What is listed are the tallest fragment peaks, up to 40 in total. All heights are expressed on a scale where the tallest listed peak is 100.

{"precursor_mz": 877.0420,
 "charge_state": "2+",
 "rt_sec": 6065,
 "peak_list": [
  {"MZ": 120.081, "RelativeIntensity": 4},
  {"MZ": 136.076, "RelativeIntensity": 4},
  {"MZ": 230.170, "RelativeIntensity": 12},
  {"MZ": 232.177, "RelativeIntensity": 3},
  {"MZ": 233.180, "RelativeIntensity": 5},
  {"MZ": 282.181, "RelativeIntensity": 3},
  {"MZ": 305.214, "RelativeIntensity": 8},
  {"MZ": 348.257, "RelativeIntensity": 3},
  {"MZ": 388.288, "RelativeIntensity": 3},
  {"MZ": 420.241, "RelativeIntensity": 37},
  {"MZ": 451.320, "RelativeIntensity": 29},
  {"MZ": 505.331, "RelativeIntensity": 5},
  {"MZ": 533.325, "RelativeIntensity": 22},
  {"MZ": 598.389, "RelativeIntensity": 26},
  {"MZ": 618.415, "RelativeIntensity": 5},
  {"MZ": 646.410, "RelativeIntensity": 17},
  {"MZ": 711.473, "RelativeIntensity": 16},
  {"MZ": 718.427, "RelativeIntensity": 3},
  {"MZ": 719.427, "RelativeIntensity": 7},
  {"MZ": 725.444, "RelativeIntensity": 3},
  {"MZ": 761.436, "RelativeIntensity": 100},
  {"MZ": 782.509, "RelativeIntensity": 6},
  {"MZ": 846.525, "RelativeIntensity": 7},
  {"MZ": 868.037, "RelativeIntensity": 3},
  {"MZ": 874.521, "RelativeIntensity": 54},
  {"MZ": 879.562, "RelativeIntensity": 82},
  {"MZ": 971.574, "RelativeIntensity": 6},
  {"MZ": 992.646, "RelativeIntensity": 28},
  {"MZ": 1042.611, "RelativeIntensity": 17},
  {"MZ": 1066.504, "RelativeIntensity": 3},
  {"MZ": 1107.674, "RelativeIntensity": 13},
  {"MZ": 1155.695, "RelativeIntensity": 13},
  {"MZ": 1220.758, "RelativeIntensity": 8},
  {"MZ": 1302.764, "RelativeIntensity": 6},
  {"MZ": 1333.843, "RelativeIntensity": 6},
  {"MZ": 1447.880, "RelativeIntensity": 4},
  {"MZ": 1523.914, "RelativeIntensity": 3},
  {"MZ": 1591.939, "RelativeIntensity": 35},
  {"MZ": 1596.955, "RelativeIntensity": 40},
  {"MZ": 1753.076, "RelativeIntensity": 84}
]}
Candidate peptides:
* [TMTpro]-DIIDLPALFK[TMTpro] 0.99
Modified residues: a TMTpro tag on the N-terminus and a TMTpro tag on K10 | Monoisotopic mass: 1752.0683 Da | Precursor mass error: +0.7 ppm | Share of listed intensity explained: 83% | Bonds covered: 9 of 9 | Species: Rattus norvegicus | Measured neutral mass: 1752.069 Da
Fragment matches: 451.320 (y1); 598.389 (y2); 711.473 (y3); 782.509 (y4); 879.562 (y5); 992.646 (y6); 1107.674 (y7); 1220.758 (y8); 1333.843 (y9); 420.241 (b1); 533.325 (b2); 646.410 (b3); 761.436 (b4); 874.521 (b5); 971.574 (b6); 1042.611 (b7); 1155.695 (b8); 1302.764 (b9); 505.331 (a2); 618.415 (a3); 846.525 (a5); 868.037 (precursor-H2O^2); 1753.076 (precursor); 282.181 (internal LPA); 120.081 (imm(F)); 305.214 (cleaved tag)

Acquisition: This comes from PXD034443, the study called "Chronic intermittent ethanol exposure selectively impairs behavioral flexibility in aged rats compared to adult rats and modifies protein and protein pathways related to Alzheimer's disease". Sample origin: Rattus norvegicus. The sample was digested using trypsin. These spectra were measured on Q Exactive HF.